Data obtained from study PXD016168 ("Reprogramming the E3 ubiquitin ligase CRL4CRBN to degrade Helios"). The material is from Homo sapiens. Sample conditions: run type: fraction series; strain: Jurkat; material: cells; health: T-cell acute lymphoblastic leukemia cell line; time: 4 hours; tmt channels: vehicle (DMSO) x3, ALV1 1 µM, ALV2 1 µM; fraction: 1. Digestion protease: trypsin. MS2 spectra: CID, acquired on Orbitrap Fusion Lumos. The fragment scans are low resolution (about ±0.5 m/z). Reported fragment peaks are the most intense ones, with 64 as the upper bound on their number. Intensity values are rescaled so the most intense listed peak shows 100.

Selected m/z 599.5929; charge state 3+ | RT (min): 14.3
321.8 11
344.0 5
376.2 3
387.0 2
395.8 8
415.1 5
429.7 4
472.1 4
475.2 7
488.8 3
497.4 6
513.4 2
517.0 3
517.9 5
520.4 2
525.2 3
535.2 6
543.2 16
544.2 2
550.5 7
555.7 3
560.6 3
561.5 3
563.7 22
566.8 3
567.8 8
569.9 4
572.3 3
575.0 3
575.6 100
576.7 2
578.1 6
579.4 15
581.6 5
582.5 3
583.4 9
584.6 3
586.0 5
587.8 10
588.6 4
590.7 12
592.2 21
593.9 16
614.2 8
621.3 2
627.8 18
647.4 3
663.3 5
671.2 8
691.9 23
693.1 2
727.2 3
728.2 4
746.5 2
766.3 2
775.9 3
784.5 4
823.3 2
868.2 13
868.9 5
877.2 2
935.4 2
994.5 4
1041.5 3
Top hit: (ac)-ADDAGAAGGPGGPGGPGM(ox)GNR (confidence 99%)
Mods: acetylation on the N-terminus and oxidation on M18
Formula: C70H109N25O29S
Bonds covered: 8 of 20
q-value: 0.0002
Protein: Small ribosomal subunit protein uS5 (RPS2, P15880)
Protein's organism: Homo sapiens
Precursor neutral mass: 1795.757 Da
Order taken from the database: A1-D3, P10-G15, P16-R21
Annotation:
b3	344.0
b4	415.1
b5	472.1
y4-H2O	475.2
b6-H2O	525.2
y12^2+	535.2
b6	543.2
b6 isotope	544.2
y13^2+	563.7
b15^2+	575.6
y14^2+	592.2
parent-H2O^3+	593.9
b7	614.2
y15^2+	627.8
y6	647.4
y16^2+	663.3
b8	671.2
y17^2+	691.9
b9	728.2